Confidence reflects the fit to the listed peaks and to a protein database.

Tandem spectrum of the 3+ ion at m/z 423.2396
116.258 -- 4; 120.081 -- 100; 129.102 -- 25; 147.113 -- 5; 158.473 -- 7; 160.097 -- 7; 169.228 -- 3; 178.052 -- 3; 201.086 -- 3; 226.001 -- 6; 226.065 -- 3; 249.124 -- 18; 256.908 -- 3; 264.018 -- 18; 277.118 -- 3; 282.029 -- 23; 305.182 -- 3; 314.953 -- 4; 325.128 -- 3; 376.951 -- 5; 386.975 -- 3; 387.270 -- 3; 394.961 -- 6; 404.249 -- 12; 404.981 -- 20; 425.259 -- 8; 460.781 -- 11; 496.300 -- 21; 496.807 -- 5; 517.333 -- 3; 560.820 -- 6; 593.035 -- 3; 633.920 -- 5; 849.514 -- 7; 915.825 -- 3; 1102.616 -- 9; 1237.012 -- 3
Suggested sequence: FEAAGFKIVGTK (99%)
Mods: none
Theoretical neutral mass: 1266.6972 Da
Error: -0.2 ppm
Share of listed intensity explained: 63%
Bond coverage: 8 of 11
Source protein: Nucleoside diphosphate kinase (ndk, P0A764)
Taxon: Escherichia coli
Measured neutral mass: 1266.697 Da
Order not fixed by the main ion series: G5-K7, G10-T11
Ions assigned:
  147.113 y1
  305.182 y3
  404.249 y4
  517.333 y5
  849.514 y8
  425.259 y8^2+
  460.781 y9^2+
  496.300 y10^2+
  560.820 y11^2+
  277.118 b2
  129.102 y1-18
  1102.616 y11-18
  249.124 a2
  201.086 int EA
  120.081 imm(F)

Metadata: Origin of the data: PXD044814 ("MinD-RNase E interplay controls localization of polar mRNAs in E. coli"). Biological source: Escherichia coli. Sample conditions: strain: chi1488 (minicell-producing); material: minicells (cell poles); extract: anti-GFP pull-down of MS2-GFP-bound RNA, on-bead tryptic digest. Proteolysis: trypsin. Instrument = Q Exactive Plus. Fragments with a clear isotope pattern were recalculated as singly charged ions.